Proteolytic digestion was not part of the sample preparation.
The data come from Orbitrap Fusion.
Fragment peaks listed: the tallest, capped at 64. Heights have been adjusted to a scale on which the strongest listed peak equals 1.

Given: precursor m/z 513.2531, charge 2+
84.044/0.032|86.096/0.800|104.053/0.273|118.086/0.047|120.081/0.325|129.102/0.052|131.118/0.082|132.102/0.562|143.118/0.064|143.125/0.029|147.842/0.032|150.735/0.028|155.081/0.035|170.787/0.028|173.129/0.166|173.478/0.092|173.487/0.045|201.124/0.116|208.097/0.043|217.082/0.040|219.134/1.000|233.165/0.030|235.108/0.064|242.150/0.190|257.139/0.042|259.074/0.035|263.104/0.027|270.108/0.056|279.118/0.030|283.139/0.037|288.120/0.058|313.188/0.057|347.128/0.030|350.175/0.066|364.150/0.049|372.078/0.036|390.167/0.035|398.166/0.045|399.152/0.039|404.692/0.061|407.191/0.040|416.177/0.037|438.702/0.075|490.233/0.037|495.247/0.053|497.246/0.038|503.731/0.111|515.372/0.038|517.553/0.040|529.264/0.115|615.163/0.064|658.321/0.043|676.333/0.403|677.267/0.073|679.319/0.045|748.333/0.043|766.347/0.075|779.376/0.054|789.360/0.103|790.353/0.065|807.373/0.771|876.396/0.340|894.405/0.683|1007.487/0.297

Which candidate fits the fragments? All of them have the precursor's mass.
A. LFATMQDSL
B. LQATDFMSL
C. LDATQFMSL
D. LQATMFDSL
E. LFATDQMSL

The answer is B, LQATDFMSL. Totals of matched b and y ions: 4 for A, 10 for B, 8 for C, 6 for D and 6 for E.

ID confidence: confident
Fragment matches:
mz,ion
132.102,y1
219.134,y2
350.175,y3
497.246,y4
242.150,b2
313.188,b3
529.264,b5
676.333,b6
807.373,b7
894.405,b8
201.124,y2-H2O
766.347,y7-H2O
658.321,b6-H2O
789.360,b7-H2O
790.353,b7-NH3
876.396,b8-H2O
779.376,a7
217.082,internal-TD
235.108,internal-DF-CO
263.104,internal-DF
270.108,internal-ATD-H2O
279.118,internal-FM
288.120,internal-ATD
364.150,internal-TDF
416.177,internal-QATD
84.044,immonium Q-NH3
86.096,immonium L/I
104.053,immonium M
120.081,immonium F